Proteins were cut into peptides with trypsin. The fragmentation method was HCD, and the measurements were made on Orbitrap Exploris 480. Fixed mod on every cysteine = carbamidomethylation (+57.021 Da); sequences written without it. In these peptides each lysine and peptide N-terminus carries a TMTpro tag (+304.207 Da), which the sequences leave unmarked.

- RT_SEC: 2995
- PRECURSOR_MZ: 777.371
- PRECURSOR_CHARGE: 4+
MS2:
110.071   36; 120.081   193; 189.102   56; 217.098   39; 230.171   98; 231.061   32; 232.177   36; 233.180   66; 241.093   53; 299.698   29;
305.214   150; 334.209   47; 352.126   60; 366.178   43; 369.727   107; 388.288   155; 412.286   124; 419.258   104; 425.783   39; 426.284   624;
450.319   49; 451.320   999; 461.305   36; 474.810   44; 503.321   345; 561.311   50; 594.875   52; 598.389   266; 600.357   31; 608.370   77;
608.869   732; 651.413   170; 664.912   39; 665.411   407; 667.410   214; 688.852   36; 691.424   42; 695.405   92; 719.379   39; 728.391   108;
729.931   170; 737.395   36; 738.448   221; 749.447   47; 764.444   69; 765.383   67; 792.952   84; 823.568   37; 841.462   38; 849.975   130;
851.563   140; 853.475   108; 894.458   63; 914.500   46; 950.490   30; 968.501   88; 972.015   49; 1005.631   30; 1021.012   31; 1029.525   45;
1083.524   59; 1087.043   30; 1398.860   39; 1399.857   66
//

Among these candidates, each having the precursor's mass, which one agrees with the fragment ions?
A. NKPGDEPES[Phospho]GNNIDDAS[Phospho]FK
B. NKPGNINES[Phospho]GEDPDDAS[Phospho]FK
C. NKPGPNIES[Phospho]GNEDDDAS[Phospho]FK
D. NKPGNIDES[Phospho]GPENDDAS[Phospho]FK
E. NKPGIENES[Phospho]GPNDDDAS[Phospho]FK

Chosen: C (NKPGPNIES[Phospho]GNEDDDAS[Phospho]FK).

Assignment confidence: 99%
What each peak is: imm(F) (120.08), int(DD) (231.06), y2(2+) (299.70), tag ion (305.21), y3-H3PO4(2+) (334.21), int(PGPN) (366.18), y4-H3PO4(2+) (369.73), b1 (419.26), b2(2+) (426.28), y1 (451.32), b3(2+) (474.81), b4(2+) (503.32), y2 (598.39), b6-NH3(2+) (600.36), b6(2+) (608.87), b7(2+) (665.41), y3-H3PO4 (667.41), b8(2+) (729.93), y4-H3PO4 (738.45), b9-H3PO4(2+) (764.44), y3 (765.38), b10-H3PO4(2+) (792.95), a2 (823.57), b11-H3PO4(2+) (849.98), b2 (851.56), y5-H3PO4 (853.48), b12-H3PO4(2+) (914.50), y6-H3PO4 (968.50), b13-H3PO4(2+) (972.02), b4 (1005.63), b14-H3PO4(2+) (1029.53), y7-H3PO4 (1083.52), b15-H3PO4(2+) (1087.04)